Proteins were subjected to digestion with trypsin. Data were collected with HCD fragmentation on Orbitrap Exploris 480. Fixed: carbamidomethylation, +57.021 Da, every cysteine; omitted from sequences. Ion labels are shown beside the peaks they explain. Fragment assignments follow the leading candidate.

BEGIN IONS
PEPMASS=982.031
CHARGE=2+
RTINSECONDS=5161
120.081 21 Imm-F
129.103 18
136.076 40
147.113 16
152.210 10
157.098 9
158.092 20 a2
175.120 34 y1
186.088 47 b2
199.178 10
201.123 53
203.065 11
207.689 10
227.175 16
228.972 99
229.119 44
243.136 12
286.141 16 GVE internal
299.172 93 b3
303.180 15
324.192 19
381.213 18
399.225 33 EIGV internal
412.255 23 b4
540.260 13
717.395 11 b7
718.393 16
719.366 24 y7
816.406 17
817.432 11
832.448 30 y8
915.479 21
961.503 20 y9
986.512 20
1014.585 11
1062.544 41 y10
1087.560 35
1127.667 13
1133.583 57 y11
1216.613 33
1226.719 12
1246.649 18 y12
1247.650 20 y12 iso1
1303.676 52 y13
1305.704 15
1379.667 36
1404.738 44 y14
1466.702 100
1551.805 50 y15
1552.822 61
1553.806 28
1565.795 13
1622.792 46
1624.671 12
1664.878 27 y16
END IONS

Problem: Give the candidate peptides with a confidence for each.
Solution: NAIIFTGIATEIGVETSAR, confident, 99%

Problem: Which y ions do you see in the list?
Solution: y1, y7, y8, y9, y10, y11, y12, y13, y14, y15 and y16.

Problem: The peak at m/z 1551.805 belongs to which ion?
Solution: m/z 1551.805 is labelled y15, which refers to the last 15 residues (FTGIATEIGVETSAR), charge 1+.

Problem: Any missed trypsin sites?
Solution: Zero.

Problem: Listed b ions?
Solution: b2, b3, b4 and b7.